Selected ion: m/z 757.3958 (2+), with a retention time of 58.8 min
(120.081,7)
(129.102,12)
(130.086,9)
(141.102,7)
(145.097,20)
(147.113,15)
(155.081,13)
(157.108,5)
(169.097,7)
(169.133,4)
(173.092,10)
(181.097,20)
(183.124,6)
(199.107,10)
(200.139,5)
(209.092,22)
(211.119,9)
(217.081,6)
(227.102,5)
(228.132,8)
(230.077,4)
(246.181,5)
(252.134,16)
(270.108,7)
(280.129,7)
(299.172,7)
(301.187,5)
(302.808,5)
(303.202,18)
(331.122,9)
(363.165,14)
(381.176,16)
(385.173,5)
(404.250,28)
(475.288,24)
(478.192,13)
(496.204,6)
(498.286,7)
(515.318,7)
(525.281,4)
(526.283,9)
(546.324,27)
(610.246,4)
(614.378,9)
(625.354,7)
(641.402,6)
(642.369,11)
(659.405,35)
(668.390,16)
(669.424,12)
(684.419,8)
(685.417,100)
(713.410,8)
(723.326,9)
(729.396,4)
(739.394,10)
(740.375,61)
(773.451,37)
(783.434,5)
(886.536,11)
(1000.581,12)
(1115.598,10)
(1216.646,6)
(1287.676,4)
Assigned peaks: 147.113 is y1 +K, 246.181 is y2 +V, 303.202 is y3 +G, 404.250 is y4 +T, 475.288 is y5 +A, 546.324 is y6 +A, 659.405 is y7 +L, 773.451 is y8 +N, 886.536 is y9 +I, 1000.581 is y10 +N, 1115.598 is y11 +D, 1216.646 is y12 +T, 1287.676 is y13 +A, 227.102 is b2 +EP, 129.102 is y1-H2O, 130.086 is y1-NH3, 641.402 is y7-H2O, 209.092 is b2-H2O, 280.129 is b3-H2O, 381.176 is b4-H2O, 496.204 is b5-H2O, 610.246 is b6-H2O, 723.326 is b7-H2O, 199.107 is a2, 299.172 is internal NLA, 331.122 is internal TDN, 385.173 is internal PATD
Match: EPATDNINLAATGVK
Match confidence: 99%
Competing matches: none close
Molecular formula: C64H108N18O24 | Calculated mass: 1512.7784 Da | Precursor mass error: -0.9 ppm | Explained intensity: 43% | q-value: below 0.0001 | Protein match: Glutathione reductase (gor, B4EZ75)

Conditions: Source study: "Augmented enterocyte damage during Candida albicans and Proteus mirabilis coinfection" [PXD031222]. Species in the dataset: Candida albicans and Proteus mirabilis HI4320. The study asks why coinfection of enterocytes with Candida albicans and Proteus mirabilis causes more host cell damage than either microbe alone. For proteomics, P. mirabilis was grown in plain cell culture medium (KBM) or in Candida-conditioned KBM (CCM) for 5 h. Bacterial pellets (proteome) and supernatants (secretome) were analysed to compare hemolysin HpmA abundance. Sample details: strain: HI4320; medium: KBM cell culture medium; treatment: none (unconditioned medium); time: 5 h. Proteolysis was carried out with trypsin. MS/MS acquired on Q Exactive HF.